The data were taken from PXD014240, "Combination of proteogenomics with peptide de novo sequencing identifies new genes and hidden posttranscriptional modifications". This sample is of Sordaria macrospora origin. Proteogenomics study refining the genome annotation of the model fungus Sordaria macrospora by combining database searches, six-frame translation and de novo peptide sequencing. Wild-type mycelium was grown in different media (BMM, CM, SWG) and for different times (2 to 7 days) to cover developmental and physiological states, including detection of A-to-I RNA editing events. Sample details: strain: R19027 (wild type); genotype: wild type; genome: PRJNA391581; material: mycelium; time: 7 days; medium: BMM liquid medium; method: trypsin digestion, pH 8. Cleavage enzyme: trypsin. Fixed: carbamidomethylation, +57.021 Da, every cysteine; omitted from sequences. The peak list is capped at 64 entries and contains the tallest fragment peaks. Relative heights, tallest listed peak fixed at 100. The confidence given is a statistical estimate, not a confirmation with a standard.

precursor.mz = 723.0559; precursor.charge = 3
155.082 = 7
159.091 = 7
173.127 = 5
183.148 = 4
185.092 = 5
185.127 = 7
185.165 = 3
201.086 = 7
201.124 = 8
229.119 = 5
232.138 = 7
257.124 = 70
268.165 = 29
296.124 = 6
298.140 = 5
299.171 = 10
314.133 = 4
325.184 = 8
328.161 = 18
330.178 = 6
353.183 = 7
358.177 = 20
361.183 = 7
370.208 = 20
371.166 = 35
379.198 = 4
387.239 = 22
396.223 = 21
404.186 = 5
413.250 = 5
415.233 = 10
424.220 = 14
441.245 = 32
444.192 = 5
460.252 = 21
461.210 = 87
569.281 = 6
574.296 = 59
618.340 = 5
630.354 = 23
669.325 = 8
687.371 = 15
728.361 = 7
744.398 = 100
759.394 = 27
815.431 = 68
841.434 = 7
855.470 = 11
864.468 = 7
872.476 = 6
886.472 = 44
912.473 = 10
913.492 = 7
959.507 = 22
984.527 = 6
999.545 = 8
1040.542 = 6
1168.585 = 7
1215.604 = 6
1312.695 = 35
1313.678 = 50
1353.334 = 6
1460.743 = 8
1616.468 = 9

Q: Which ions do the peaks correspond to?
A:
744.398 y7
461.210 y4
257.124 b3
815.431 y8
574.296 y5
886.472 y9
1312.695 y13
441.245 b5
268.165 int(PGL)
370.208 b4
687.371 y6
424.220 b5-17
855.470 b9
415.233 int(PGLF)
299.171 int(NAL)
999.545 y10
155.082 int(PG)
185.127 int(AL)
1168.585 b12
353.183 b4-17
296.124 int(PSE-18)
413.250 a5
185.092 int(PS)
404.186 y3
444.192 y4-17
314.133 int(PSE)

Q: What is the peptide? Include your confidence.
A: ANALAPGLFPSELAAGLIGNRD
Estimated confidence: confident, 99%
Could also be: nothing close

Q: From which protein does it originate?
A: Uncharacterized protein (SMACR_09397, A0A8S8ZFY6), residues 232 to 253.

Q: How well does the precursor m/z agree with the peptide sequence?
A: The calculated m/z equals 723.0550; accordingly, the error equals +1.2 ppm.